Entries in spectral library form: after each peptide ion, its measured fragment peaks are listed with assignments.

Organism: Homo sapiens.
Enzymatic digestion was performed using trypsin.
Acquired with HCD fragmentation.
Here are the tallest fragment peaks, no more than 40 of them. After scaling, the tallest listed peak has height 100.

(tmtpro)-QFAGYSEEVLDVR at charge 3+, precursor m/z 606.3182
110.071 7
119.049 5
120.081 35 imm F
136.075 100 imm Y
158.092 4 y1-NH3
175.119 20 y1
189.087 8 SE-CO internal
193.097 10
199.071 4 SE-H2O internal
217.082 11 SE internal
257.161 5 y2-NH3
274.187 81 y2
290.113 4
305.215 4 tag ion
346.124 6 SEE internal
379.212 4
389.214 10 y3
405.279 6 a1
433.274 44 b1
502.297 11 y4
521.778 7
552.348 7 a2
580.342 36 b2
601.365 15 y5
620.357 4
623.384 4 a3
651.379 23 b3
699.414 6
708.401 52 b4
730.407 16 y6
843.468 5 a5
844.473 5 a5 13C
859.450 9 y7
860.453 10 y7 13C
871.464 7 b5
872.466 7 b5 13C
946.481 16 y8
947.485 19 y8 13C
1166.565 4 y10
1167.570 7
Reliability: almost certain